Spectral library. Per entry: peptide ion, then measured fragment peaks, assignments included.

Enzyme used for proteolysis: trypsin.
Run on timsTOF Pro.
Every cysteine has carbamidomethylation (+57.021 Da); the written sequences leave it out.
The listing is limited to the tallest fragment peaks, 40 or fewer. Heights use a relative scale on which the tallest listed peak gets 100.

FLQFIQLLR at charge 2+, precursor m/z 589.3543
224.138; 4
232.112; 5
233.165; 8 a2
248.135; 11
288.203; 9 y2
338.207; 4
372.189; 10 b3-NH3
375.234; 4
438.254; 5
459.213; 5
476.762; 4
512.316; 7 y4-NH3
524.784; 6
525.275; 7
529.343; 45 y4
533.786; 9
543.771; 5
580.739; 4
612.349; 18
620.329; 5
642.431; 23 y5
643.448; 5
655.270; 5
692.474; 4
719.376; 4
772.466; 7 y6-NH3
789.494; 100 y6
835.459; 4
899.537; 61
900.498; 7
900.582; 4
917.556; 93 y7
918.537; 18
918.624; 6
952.492; 5
976.539; 20
995.606; 4
1013.604; 5 y8-NH3
1030.648; 6 y8
1031.634; 4
Estimated confidence: very high